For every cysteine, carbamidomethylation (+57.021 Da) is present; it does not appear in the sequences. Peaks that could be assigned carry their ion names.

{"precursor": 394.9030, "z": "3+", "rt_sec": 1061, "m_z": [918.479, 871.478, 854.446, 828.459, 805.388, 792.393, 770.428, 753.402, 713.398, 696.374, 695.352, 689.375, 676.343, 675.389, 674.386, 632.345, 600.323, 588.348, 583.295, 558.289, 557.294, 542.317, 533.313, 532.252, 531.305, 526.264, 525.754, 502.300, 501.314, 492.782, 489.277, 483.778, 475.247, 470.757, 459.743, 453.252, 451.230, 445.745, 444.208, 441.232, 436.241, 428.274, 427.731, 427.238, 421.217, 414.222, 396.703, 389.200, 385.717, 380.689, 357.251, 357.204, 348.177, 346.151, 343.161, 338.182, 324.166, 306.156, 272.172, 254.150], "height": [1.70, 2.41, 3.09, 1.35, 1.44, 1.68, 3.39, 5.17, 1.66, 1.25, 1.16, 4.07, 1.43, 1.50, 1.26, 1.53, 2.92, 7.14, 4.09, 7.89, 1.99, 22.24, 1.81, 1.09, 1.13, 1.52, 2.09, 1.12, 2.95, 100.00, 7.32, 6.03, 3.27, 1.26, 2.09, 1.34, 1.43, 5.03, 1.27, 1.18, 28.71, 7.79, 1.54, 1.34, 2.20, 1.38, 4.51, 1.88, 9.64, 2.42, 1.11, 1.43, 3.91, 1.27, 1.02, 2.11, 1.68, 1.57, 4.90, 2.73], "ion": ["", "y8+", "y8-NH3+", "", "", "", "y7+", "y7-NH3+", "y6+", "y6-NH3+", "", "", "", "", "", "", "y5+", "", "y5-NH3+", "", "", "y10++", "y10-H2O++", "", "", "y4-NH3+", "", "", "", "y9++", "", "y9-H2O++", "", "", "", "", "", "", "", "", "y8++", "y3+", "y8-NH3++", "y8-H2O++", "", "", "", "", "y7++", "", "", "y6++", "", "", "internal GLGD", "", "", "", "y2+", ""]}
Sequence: VVLTGLGDRPR - 0.99
Molecular formula: C51H91N17O15; Calculated monoisotopic mass: 1181.6881 Da; Mass error: -0.7 ppm; Intensity explained: 69%; Bonds covered: 8 of 10; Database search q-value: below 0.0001; From protein: Uncharacterized protein (MXAN_6751, Q1CXK5); Protein's organism: Myxococcus xanthus; Observed mass: 1181.687 Da

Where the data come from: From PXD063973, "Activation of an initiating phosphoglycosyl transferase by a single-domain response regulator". In terms of species, the sample is from Myxococcus xanthus DK 1622. Sample details: strain: DK1622 background; material: cells. Enzymatic digestion was performed using trypsin. Mass spectrometer Orbitrap Exploris 480, fragmentation HCD.